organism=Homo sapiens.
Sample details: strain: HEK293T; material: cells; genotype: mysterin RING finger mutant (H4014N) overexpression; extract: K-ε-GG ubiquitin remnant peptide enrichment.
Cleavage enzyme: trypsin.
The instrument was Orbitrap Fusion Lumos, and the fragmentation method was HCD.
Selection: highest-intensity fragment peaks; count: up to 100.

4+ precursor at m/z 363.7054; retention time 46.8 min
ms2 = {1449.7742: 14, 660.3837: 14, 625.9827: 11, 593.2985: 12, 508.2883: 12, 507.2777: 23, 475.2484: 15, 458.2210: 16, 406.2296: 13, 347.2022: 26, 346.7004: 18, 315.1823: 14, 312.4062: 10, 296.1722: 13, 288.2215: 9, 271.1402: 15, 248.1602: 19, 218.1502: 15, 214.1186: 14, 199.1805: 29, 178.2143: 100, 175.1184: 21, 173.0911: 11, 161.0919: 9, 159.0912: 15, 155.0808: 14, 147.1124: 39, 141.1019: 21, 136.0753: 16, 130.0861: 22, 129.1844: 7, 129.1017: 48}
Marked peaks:
129.1017,y1-H2O
147.1124,y1
507.2777,y5
130.0861,y1-NH3
248.1602,y2
159.0912,Imm-W
315.1823,b2
406.2296,y4
Best hit: KWQIFK[GG]TSATK, 95%
Modifications: a diglycine remnant of ubiquitin on K6
Chemical formula: C67H106N18O18
Calculated mass: 1450.7932 Da
Precursor error: -0.5 ppm
Measured neutral mass: 1450.792 Da
Residues whose order the peaks leave open: K1-W2, Q3-K6, S8-A9